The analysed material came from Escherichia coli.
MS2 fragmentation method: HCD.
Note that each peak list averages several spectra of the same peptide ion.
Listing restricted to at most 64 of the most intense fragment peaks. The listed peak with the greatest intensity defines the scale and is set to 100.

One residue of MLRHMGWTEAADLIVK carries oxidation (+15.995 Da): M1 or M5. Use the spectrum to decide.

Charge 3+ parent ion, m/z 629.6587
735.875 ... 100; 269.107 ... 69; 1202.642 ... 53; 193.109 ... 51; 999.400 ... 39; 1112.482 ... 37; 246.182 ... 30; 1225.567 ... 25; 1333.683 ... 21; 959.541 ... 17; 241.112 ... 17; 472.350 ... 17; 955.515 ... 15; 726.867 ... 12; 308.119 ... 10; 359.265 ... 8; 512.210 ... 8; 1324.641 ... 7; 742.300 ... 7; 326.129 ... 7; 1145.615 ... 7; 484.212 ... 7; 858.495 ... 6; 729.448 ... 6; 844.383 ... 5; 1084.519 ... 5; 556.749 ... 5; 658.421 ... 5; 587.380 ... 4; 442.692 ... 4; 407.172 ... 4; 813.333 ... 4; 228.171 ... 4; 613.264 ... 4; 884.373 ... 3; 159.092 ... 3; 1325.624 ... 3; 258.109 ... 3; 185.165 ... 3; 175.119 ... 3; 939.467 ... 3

M1 bears the modification, and the peptide is M(ox)LRHMGWTEAADLIVK. It is M1, and not M5, that fits y13++ at 735.875 and y12 at 1333.683.

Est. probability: 85%
Other contenders: MLRHM(ox)GWTEAADLIVK (prob. 10%)
Fragment annotation (first sequence): 159.092 is imm W, 228.171 is y2-H2O, 241.112 is internal HM-CO, 246.182 is y2, 258.109 is internal AAD, 269.107 is internal HM, 326.129 is internal HMG, 359.265 is y3, 472.350 is y4, 512.210 is internal HMGW, 587.380 is y5, 658.421 is y6, 726.867 is y13-H2O++, 729.448 is y7, 735.875 is y13++, 858.495 is y8, 959.541 is y9, 1145.615 is y10, 1202.642 is y11, 1333.683 is y12